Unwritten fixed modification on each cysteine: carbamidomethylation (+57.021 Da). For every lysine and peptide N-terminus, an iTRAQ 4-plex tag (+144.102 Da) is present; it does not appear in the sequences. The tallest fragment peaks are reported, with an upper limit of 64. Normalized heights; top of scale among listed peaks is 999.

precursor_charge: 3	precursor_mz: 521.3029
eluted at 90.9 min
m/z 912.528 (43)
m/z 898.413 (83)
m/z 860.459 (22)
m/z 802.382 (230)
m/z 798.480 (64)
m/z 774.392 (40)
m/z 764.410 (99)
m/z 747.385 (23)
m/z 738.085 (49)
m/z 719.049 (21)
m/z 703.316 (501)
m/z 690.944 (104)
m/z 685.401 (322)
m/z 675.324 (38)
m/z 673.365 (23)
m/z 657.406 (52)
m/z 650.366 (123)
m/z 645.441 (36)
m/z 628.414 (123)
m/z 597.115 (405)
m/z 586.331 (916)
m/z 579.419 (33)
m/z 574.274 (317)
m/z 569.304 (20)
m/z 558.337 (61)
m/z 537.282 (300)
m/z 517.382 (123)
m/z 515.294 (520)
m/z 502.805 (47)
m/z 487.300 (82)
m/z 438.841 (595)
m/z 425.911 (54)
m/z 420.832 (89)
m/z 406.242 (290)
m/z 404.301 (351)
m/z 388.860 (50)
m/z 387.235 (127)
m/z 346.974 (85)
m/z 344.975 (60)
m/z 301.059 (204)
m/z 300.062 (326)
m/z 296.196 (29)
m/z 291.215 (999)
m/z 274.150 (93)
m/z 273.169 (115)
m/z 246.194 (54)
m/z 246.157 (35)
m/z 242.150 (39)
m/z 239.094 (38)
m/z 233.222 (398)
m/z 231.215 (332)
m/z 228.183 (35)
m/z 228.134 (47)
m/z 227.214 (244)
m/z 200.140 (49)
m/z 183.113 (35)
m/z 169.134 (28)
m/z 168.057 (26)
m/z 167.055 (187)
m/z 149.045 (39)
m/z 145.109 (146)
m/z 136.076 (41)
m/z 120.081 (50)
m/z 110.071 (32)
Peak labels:
mz,ion
291.215,y(1)+
406.242,y(2)+
537.282,y(3)+
650.366,y(4)+
764.410,y(5)+
274.150,b(1)+
387.235,b(2)+
515.294,b(3)+
586.331,b(4)+
685.401,b(5)+
798.480,b(6)+
912.528,b(7)+
747.385,y(5)-NH3+
860.459,y(6)-NH3+
569.304,b(4)-NH3+
246.157,a(1)+
487.300,a(3)+
558.337,a(4)+
657.406,a(5)+
200.140,LN-CO internal
228.134,LN internal
242.150,LQ internal
145.109,whole tag
Peptide matches:
1) ELQAVLNLMDK 99%
Calculated mass: 1560.8789 Da | Precursor mass error: +5.1 ppm | Explained intensity: 44% | Cleavages seen: 10 of 10 | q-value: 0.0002 | Order not fixed by the main ion series: none

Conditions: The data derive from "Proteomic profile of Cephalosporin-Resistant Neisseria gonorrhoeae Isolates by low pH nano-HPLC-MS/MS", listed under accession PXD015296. The material is from Neisseria gonorrhoeae. Cells grown 20 h on GC agar, lysed in urea/SDS with sonication, reduced, alkylated, acetone-precipitated, trypsin-digested, iTRAQ 4plex labelled and pooled; high-pH RP fractionation into 12 fractions; nano-LC C18 on Q Exactive. Experimental condition: material: cells; medium: GC agar; time: 20 h growth; extract: whole-cell lysate, tryptic peptides; itraq channels: reference strain ATCC 49226 (114) and three cephalosporin-resistant clinical isolates (115, 116, 117). The peptides result from digestion with trypsin. Which instrument? Q Exactive.